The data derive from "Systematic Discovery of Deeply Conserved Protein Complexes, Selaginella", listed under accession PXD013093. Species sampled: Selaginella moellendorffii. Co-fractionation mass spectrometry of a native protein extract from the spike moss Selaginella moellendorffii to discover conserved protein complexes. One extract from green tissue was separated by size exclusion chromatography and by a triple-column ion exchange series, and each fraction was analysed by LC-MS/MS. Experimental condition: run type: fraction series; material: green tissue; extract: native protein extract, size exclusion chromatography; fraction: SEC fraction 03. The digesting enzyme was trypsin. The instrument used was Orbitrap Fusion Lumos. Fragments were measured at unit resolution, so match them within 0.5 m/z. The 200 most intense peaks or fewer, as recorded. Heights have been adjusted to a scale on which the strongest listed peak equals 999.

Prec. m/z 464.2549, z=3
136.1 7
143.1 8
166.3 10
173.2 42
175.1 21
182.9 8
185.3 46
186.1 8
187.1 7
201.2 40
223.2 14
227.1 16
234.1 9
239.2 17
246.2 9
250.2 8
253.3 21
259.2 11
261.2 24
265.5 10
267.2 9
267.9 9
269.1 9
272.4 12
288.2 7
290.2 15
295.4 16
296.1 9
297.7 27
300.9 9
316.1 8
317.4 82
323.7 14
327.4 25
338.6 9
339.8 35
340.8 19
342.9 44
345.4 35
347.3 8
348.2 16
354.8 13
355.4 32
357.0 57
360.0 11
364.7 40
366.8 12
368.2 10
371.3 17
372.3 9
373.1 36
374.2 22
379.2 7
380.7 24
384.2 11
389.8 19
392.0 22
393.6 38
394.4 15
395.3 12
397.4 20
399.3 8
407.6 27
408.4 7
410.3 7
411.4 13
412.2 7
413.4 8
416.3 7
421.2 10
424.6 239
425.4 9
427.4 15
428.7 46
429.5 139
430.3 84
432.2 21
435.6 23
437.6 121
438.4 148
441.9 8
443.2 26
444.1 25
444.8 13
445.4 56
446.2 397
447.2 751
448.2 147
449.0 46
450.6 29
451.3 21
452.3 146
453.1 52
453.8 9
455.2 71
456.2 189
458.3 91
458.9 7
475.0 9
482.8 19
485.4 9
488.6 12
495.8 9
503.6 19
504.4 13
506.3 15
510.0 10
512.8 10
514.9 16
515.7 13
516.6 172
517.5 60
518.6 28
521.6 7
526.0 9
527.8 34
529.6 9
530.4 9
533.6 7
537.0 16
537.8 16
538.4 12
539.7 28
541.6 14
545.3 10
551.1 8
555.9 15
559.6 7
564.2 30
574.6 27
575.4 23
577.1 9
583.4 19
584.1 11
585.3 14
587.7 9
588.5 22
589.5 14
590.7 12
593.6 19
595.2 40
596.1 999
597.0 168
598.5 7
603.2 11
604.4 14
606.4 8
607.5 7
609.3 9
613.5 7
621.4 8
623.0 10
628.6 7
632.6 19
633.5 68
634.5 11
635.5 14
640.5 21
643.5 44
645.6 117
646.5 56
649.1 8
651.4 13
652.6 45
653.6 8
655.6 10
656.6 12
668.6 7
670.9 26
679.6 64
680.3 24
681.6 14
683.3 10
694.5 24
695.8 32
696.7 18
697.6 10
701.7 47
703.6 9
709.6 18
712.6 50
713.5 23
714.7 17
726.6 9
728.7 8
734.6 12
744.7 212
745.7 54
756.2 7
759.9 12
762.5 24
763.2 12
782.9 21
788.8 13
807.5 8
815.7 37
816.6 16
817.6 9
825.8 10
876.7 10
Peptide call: SLLHNFYAQIGK
How sure: 0.95
Mods: none
Intensity explained: 24%
Cleavages seen: 5 of 11
Neutral mass: 1389.743 Da
Residues whose order the peaks leave open: S1-L2, L3-F6, I10-K12
Peak identities: 201.2 b2 | 317.4 y3 | 429.5 b7-H2O++ | 438.4 b7++ | 445.4 y4 | 516.6 y5 | 517.5 y5 isotope | 596.1 y10++ | 679.6 y6 | 712.6 b6 | 713.5 b6 isotope